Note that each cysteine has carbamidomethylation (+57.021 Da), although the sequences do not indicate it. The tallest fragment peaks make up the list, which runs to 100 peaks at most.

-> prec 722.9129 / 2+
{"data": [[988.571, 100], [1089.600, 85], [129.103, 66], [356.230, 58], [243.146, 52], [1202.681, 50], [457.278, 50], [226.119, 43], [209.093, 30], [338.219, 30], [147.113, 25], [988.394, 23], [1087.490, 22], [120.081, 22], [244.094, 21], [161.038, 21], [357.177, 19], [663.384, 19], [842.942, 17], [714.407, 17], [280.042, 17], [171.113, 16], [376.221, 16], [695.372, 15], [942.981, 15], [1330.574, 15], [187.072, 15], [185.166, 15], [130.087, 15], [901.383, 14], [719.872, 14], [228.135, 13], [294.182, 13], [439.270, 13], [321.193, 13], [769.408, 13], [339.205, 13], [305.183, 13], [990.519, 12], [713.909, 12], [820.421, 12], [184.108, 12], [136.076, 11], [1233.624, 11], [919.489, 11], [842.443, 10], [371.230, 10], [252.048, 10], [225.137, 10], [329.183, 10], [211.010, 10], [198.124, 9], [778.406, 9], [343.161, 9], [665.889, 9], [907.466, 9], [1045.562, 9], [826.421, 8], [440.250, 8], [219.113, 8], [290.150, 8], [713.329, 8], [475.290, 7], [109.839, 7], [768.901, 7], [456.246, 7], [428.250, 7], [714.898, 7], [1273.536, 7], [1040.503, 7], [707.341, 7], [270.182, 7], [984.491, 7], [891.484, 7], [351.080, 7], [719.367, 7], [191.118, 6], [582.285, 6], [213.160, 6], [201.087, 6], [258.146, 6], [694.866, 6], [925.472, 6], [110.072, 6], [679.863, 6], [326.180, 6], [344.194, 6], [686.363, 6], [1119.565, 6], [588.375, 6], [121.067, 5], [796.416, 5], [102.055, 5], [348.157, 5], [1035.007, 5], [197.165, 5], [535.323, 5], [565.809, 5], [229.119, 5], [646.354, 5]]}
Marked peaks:
1089.600,y9+
129.103,y1-H2O+
356.230,b3+
243.146,b2+
1202.681,y10+
457.278,b4+
226.119,b2-NH3+
338.219,b3-H2O+
147.113,y1+
120.081,Imm-F
357.177,internal LDQ
663.384,y5+
714.407,p-H2O++ M+1
695.372,internal PLDQQL
130.087,y1-NH3+
294.182,y2+
439.270,b4-H2O+
339.205,b3-NH3+
713.909,p-H2O++
225.137,b2-H2O+
778.406,y6+
665.889,y11++
440.250,b4-NH3+
582.285,internal PLDQQ
535.323,y4+
646.354,y5-NH3+
Top hit: NKLTPLDQQLFK (confidence 99%)
PTMs: none
Monoisotopic mass: 1443.8086 Da
Mass error: +1.9 ppm
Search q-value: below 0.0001
Source protein: Glycine N-acyltransferase-like protein Keg1 (Keg1, Q9DCY0)
Location: 157-168
Neutral mass: 1443.811 Da
Order taken from the database: P5-L6, Q9-L10

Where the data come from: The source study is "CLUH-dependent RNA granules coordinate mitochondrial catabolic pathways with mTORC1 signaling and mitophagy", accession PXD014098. In terms of species, the sample is from Mus musculus. Recorded for this sample: material: primary hepatocytes; genotype: liver-specific Cluh knockout. The peptides result from digestion with trypsin. Acquired on Q Exactive with HCD.